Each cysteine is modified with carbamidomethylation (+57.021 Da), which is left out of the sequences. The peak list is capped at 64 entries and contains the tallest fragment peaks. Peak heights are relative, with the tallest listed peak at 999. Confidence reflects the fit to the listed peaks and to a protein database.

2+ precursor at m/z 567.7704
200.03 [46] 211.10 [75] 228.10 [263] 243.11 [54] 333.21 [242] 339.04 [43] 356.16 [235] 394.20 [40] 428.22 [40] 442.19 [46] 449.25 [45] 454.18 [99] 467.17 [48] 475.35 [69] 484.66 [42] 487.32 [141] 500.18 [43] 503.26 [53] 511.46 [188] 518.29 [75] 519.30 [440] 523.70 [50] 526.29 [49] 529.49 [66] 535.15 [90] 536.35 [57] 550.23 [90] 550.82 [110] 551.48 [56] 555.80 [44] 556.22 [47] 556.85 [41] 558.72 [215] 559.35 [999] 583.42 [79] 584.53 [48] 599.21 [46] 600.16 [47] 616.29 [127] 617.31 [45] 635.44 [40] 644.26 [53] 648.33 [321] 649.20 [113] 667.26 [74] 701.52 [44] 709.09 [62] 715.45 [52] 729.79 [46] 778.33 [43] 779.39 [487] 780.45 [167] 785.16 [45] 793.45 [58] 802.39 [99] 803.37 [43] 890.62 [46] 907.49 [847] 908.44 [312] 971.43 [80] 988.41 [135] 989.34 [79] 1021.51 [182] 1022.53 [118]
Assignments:
333.21	y2 +WK
519.30	y3 +W
648.33	y4 +E
779.39	y5 +M
907.49	y6 +Q
454.18	y6++
1021.51	y7 +N
511.46	y7++
228.10	b2 +IN
356.16	b3 +Q
487.32	b4 +M
616.29	b5 +E
802.39	b6 +W
988.41	b7 +W
211.10	b2-NH3
599.21	b5-NH3
971.43	b7-NH3
558.72	p-H2O++
617.31	b5 M+1
649.20	y4 M+1
780.45	y5 M+1
803.37	b6 M+1
908.44	y6 M+1
989.34	b7 M+1
1022.53	y7 M+1
Top hit: INQMEWWK
How sure: 0.99
Mods: none | Elemental formula: C53H75N13O13S | Monoisotopic mass: 1133.5328 Da | Error: -5.8 ppm | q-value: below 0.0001 | Source protein: Nuclear migration protein nudC (AB1Y20_006413, A0AB34J353) | Organism: Prymnesium parvum | Observed mass: 1133.526 Da | Residues whose order the peaks leave open: none

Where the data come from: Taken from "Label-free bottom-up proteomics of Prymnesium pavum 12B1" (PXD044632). Origin (species): Prymnesium parvum. The sample: strain: 12B1; material: lyophilized cell pellet; extract: tryptic peptides (urea/SDS lysate). The digest was prepared with trypsin. MS/MS on Orbitrap Fusion, fragmentation by CID. Fragments were measured at unit resolution, so match them within 0.5 m/z.